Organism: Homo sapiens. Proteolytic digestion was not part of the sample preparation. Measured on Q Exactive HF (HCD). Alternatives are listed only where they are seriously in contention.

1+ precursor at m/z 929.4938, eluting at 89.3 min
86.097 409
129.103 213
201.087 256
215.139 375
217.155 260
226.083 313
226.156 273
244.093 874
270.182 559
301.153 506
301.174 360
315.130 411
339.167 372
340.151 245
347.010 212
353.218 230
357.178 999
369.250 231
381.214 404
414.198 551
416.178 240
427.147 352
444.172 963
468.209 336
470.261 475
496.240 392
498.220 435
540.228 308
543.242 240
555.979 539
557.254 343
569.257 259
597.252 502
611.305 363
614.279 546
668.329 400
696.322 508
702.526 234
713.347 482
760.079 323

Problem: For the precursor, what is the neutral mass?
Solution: 928.487 Da, from (m/z − 1.00728) × 1.

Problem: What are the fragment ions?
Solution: 217.155 y(2); 201.087 b(2); 315.130 b(3); 444.172 b(4); 557.254 b(5); 614.279 b(6); 713.347 b(7); 427.147 b(4)-17; 540.228 b(5)-17; 597.252 b(6)-17; 696.322 b(7)-17; 416.178 a(4); 270.182 int(LGV); 339.167 int(NEL-18); 357.178 int(NEL); 369.250 int(LGVV); 414.198 int(NELG); 86.097 imm L/I

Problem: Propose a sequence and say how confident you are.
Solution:
#1 AENELGVVV (99%)

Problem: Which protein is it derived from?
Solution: Exosome complex component CSL4 (EXOSC1, Q9Y3B2), residues 147 to 155.